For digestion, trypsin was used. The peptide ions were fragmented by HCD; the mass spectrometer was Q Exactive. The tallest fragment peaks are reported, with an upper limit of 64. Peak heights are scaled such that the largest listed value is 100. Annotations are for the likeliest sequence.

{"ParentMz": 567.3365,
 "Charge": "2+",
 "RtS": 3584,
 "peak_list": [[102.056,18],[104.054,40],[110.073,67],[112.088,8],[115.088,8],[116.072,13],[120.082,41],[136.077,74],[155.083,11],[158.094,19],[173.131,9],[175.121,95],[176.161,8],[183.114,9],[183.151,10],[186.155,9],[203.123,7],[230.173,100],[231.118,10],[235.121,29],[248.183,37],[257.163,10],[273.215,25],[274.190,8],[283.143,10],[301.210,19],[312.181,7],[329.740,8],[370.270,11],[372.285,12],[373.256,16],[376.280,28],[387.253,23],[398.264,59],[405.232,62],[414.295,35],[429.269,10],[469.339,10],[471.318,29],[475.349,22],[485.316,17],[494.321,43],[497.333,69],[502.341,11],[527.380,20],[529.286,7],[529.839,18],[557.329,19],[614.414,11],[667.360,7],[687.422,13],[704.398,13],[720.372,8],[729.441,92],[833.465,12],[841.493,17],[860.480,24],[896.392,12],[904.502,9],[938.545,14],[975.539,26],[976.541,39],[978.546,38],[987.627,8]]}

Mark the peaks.
y1 175.121
y2 274.190
y3 405.232
y6 720.372
y7 833.465
b1 301.210
b2 414.295
b3 527.380
b4 614.414
b5 729.441
b6 860.480
y1-NH3 158.094
y2-NH3 257.163
a1 273.215
imm(M) 104.054
imm(R-NH3) 112.088
tag ion 230.173

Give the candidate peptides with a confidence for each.
(tmt)-ALLSDMVR
Posterior probability: 99%